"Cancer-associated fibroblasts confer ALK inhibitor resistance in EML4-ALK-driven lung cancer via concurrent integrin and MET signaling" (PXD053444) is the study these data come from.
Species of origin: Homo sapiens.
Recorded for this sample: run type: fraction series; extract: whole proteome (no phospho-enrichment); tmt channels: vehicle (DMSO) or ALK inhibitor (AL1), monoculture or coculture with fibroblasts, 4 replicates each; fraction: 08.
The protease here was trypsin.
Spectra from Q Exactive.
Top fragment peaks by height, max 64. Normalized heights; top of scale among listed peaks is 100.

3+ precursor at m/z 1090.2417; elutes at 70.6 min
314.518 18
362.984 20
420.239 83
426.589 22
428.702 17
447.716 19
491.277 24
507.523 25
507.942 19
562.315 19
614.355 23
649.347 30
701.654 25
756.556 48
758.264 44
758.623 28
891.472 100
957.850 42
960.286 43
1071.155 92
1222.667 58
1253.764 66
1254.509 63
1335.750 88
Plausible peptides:
1) [TMTpro]-DAASLESQLQDTQELLQEETRQK[TMTpro]	probable, 90%
Modified residues: a TMTpro tag on the N-terminus and a TMTpro tag on K23
Explained intensity: 40%
Bonds covered: 7 of 22
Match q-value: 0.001
From protein: Myosin-10 (MYH10, P35580)
Residues: 1309-1331
Organism: Homo sapiens
Precursor neutral mass: 3267.703 Da
Residues the ladder does not order: L5-E6, S7-L15, Q17-K23
Interpreted peaks: 420.239 is b1+; 491.277 is b2+; 562.315 is b3+; 649.347 is b4+; 891.472 is b6+; 1222.667 is y7+; 1335.750 is y8+